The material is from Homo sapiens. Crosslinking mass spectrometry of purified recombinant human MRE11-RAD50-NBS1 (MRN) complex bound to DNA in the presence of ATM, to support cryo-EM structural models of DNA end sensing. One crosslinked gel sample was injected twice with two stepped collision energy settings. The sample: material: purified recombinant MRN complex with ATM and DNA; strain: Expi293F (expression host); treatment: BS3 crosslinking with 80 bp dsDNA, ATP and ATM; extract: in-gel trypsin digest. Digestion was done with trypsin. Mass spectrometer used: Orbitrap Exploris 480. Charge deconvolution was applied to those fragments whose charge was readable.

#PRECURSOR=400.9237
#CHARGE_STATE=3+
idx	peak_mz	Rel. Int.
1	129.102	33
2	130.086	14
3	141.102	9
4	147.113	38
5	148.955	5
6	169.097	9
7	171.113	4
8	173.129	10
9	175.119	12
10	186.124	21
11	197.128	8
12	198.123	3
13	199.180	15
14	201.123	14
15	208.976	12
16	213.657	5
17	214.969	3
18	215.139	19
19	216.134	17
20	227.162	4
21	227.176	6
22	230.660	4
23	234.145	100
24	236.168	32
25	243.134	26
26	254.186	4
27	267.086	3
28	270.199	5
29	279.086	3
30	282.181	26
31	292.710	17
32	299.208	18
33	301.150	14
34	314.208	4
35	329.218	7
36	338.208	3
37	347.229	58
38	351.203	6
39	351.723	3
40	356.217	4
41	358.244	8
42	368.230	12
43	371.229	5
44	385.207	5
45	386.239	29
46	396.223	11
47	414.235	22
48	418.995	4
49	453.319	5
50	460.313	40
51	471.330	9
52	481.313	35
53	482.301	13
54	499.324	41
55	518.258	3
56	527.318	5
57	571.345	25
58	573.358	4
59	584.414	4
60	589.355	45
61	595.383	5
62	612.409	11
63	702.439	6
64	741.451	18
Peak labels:
129.102	y1-H2O
130.086	y1-NH3
141.102	b2-H2O^2
147.113	y1
171.113	b1
173.129	int SI-CO
199.180	int IL-CO
201.123	int SI
215.139	int LE-CO
216.134	y2-H2O
227.176	int IL
230.660	y4^2
234.145	y2
243.134	int LE
282.181	b2-NH3
299.208	b2
314.208	int SIL
329.218	y3-H2O
338.208	int ILE-H2O
347.229	y3
351.723	y6^2
356.217	int ILE
358.244	a3
368.230	b3-H2O
371.229	b6^2
386.239	b3
460.313	y4
471.330	a4
481.313	b4-H2O
482.301	b4-NH3
499.324	b4
571.345	y5-H2O
584.414	a5
589.355	y5
595.383	b5-NH3
612.409	b5
702.439	y6
741.451	b6
Proposed sequence: [+57.0215]-LKSILEILSK - uncertain; or LK[+57.0215]SILEILSK - outside chance
The fragments leave the site open.
Protein match: Serine-protein kinase ATM (ATM, Q13315)